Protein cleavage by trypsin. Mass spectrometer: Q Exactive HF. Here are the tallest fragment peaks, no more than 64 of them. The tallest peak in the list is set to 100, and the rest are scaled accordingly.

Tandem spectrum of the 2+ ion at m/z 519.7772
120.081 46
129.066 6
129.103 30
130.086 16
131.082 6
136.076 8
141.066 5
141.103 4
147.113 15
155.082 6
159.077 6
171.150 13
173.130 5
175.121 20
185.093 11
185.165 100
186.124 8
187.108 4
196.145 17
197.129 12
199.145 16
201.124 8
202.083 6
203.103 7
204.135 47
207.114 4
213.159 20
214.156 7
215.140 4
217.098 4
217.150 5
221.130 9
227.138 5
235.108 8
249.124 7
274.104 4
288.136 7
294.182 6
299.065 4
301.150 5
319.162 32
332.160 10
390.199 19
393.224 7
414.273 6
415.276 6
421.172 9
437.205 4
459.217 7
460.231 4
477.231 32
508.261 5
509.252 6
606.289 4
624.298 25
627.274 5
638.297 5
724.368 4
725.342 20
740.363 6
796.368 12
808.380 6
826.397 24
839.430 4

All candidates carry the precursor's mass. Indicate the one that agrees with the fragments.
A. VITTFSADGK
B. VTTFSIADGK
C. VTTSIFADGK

A, that is, VITTFSADGK.

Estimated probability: 99%
Explained peaks: 120.081 is imm F | 129.103 is y1-H2O | 130.086 is y1-NH3 | 131.082 is int SA-CO | 141.066 is int SA-H2O | 147.113 is y1 | 159.077 is int SA | 185.093 is int TT-H2O | 185.165 is a2 | 186.124 is y2-H2O | 187.108 is y2-NH3 | 197.129 is int IT-H2O | 203.103 is int TT | 204.135 is y2 | 207.114 is int FS-CO | 213.159 is b2 | 215.140 is int IT | 217.098 is int FS-H2O | 221.130 is int TF-CO | 235.108 is int FS | 249.124 is int TF | 274.104 is int SAD | 301.150 is y3-H2O | 319.162 is y3 | 390.199 is y4 | 421.172 is int FSAD | 437.205 is int TTFS | 459.217 is y5-H2O | 477.231 is y5 | 606.289 is y6-H2O | 624.298 is y6 | 725.342 is y7 | 808.380 is y8-H2O | 826.397 is y8